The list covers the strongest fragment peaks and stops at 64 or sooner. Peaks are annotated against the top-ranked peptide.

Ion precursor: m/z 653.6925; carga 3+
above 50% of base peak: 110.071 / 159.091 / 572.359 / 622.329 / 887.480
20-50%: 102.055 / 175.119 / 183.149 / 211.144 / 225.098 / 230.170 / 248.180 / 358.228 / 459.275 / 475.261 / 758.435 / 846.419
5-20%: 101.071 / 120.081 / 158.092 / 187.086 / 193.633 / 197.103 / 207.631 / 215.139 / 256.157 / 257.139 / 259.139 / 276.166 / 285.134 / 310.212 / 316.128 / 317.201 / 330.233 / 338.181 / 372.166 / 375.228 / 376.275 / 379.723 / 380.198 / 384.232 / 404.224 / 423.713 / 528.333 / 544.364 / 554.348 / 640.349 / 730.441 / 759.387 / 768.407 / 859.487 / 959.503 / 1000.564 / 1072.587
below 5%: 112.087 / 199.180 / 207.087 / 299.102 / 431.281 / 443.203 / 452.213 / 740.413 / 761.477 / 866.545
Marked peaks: Imm-Q at 101.071, Imm-E at 102.055, Imm-H at 110.071, Imm-R-NH3 at 112.087, Imm-F at 120.081, y1-NH3 at 158.092, Imm-W at 159.091, y1 at 175.119, int. SH-CO at 197.103, int. SH-H2O at 207.087, int. TL at 215.139, int. SH at 225.098, cleaved tag at 230.170, int. HF-CO at 257.139, y2-NH3 at 259.139, y2 at 276.166, int. HF at 285.134, int. WE at 316.128, a1 at 330.233, int. LSH at 338.181, b1 at 358.228, int. SHF at 372.166, y6^2+ at 380.198, y3 at 404.224, y7^2+ at 423.713, a2 at 431.281, int. SHFA at 443.203, b2 at 459.275, y4 at 475.261, a3 at 544.364, b3-H2O at 554.348, b3 at 572.359, y5 at 622.329, a4 at 730.441, b4 at 758.435, y6 at 759.387, y7 at 846.419, a5 at 859.487, b5 at 887.480, y8 at 959.503, b6 at 1000.564, y9 at 1072.587
Possible sequences:
1. [TMT6plex]-QTLWELLSHFAQTR, 0.99
Precursor mass error: -1.0 ppm | Protein: Tether containing UBX domain for GLUT4 (Aspscr1, Q8VBT9) | Organism: Mus musculus | Observed mass: 1958.056 Da | Order taken from the database: none

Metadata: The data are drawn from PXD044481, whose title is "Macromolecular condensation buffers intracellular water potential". organism=Mus musculus. Lysis in urea, Lys-C/trypsin digestion, TMT10plex labelling, pooled, basic pH reverse-phase fractionation into 18 fractions, nanoLC-MS/MS on Q Exactive Plus, data-dependent acquisition. Sample conditions: material: primary lung fibroblasts; tmt channels: control, hypoosmotic, hyperosmotic, low temperature, high temperature (duplicates) mixed in one run. Digestion was done with trypsin. The technique used to fragment the peptides was HCD.